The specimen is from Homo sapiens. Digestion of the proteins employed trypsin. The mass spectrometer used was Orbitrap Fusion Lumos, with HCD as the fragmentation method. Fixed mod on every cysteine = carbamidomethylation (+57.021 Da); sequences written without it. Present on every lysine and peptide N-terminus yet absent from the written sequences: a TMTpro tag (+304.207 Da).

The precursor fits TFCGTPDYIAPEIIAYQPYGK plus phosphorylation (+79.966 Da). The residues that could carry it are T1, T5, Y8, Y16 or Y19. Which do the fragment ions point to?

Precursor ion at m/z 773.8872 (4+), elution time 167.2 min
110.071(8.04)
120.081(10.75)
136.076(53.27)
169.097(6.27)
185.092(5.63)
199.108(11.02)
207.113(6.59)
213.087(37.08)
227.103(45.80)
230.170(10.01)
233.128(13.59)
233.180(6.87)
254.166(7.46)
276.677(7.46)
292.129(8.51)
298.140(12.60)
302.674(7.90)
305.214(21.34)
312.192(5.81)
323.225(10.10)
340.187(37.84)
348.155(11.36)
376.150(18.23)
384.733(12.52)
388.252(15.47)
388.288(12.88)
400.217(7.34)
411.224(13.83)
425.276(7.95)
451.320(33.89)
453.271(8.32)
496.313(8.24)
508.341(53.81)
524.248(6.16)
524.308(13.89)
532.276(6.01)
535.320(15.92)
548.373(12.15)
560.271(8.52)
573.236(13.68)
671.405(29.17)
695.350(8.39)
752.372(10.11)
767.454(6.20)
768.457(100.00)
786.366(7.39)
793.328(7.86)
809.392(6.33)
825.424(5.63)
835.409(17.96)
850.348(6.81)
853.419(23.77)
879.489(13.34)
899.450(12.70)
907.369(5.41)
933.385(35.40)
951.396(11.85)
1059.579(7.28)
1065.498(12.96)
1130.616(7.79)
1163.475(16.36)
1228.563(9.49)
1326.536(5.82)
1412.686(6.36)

The assignment to T1 agrees with b3 at 793.328 and b4 at 850.348, while the assignment to T5 does not. Evidence: b3 at 793.328, b5 at 951.396 and b7 at 1163.475. Fits T1. Does not fit Y8. Ion(s) b3 at 793.328, b5 at 951.396 and b7 at 1163.475: match for T1, no match for Y16. The position is T1, as in T[+79.9663]FCGTPDYIAPEIIAYQPYGK.

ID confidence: very high, 99%
Matched peaks: imm(F) 120.081 | imm(Y) 136.076 | internal AP 169.097 | internal PD-CO 185.092 | internal TP 199.108 | internal PD 213.087 | internal PE 227.103 | internal YQ 292.129 | internal APE 298.140 | tag ion 305.214 | internal PEI 340.187 | internal PDY 376.150 | y4^2 384.733 | internal IAPE 411.224 | y1 451.320 | internal PEII 453.271 | y2 508.341 | internal PEIIA 524.308 | b2-H3PO4 535.320 | internal PDYIA 560.271 | y3 671.405 | b3-H3PO4 695.350 | b4-H3PO4 752.372 | y4 768.457 | b3 793.328 | b4 850.348 | b5-H3PO4 853.419 | y5-NH3 879.489 | b5-H2O 933.385 | b5 951.396 | y6 1059.579 | b7-H3PO4 1065.498 | y7 1130.616 | b7 1163.475 | b8-H3PO4 1228.563 | b8 1326.536 | b10-H3PO4 1412.686